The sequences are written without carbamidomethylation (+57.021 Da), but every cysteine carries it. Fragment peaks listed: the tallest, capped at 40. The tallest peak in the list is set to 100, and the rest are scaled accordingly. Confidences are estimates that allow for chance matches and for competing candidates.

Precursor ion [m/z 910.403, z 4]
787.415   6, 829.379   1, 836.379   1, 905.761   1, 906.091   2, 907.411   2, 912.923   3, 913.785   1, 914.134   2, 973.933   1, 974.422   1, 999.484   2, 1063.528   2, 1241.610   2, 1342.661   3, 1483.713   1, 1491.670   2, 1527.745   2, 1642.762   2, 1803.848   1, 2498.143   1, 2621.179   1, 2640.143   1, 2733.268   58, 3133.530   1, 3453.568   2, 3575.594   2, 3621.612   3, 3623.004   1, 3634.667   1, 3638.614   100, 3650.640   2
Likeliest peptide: AYHEQLSVAEITNACFEPANQMVKCDPRHGK with a calcium ion in place of two protons (+37.947 Da); the site is not settled
Est. probability: 40%
Close rivals: none found
Observed mass: 3637.583 Da
Fragment matches: 2640.143 = y(22) | 829.379 = b(7) | 999.484 = b(9) | 1241.610 = b(11) | 1342.661 = b(12) | 1527.745 = b(14) | 3638.614 = p

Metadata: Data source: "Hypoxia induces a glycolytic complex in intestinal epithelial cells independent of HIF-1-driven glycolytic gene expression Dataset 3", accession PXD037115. In terms of species, the sample is from Homo sapiens. Conditions of this sample: strain: Caco-2; material: cells. Digestion: trypsin. Which instrument? Q Exactive. The peak lists were processed by MaxQuant, which moves fragments of known charge to their 1+ m/z.